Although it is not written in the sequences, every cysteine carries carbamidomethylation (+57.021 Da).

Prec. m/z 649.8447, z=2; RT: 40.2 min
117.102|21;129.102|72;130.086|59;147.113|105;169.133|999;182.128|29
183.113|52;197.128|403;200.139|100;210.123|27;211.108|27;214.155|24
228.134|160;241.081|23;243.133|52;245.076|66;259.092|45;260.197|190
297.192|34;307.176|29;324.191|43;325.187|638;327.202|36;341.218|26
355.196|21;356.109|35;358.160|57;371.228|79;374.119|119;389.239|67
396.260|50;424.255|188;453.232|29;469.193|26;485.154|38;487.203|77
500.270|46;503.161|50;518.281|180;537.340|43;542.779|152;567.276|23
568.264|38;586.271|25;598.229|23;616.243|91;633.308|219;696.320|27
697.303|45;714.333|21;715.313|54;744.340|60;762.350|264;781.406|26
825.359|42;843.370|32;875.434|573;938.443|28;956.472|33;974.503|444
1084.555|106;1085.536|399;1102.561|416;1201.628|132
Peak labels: 147.113: y1 +K, 260.197: y2 +L, 389.239: y3 +E, 518.281: y4 +E, 633.308: y5 +D, 762.350: y6 +E, 875.434: y7 +L, 974.503: y8 +V, 1102.561: y9 +Q, 1201.628: y10 +V, 197.128: b2 +PV, 325.187: b3 +Q, 424.255: b4 +V, 537.340: b5 +L, 781.406: b7 +ED, 129.102: y1-H2O, 130.086: y1-NH3, 371.228: y3-H2O, 500.270: y4-H2O, 744.340: y6-H2O, 1084.555: y9-H2O, 1085.536: y9-NH3, 542.779: y9-H2O²⁺, 307.176: b3-H2O, 169.133: a2, 297.192: a3, 396.260: a4, 200.139: int VQ-CO, 228.134: int VQ, 241.081: int EE-H2O, 243.133: int LE, 245.076: int ED, 259.092: int EE, 327.202: int VQV, 341.218: int QVL, 356.109: int EDE-H2O, 358.160: int LED, 374.119: int EDE, 487.203: int LEDE, 503.161: int EDEE
Top hit: PVQVLEDEELK
Confidence in the match: 99%
PTMs: none
Chemical formula: C57H95N13O21
Calculated monoisotopic mass: 1297.6765 Da
Precursor mass error: -1.3 ppm
Intensity explained: 89%
Cleavages seen: 10 of 10
Order taken from the database: none

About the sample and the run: Material from Homo sapiens was analysed. Fragmentation | HCD.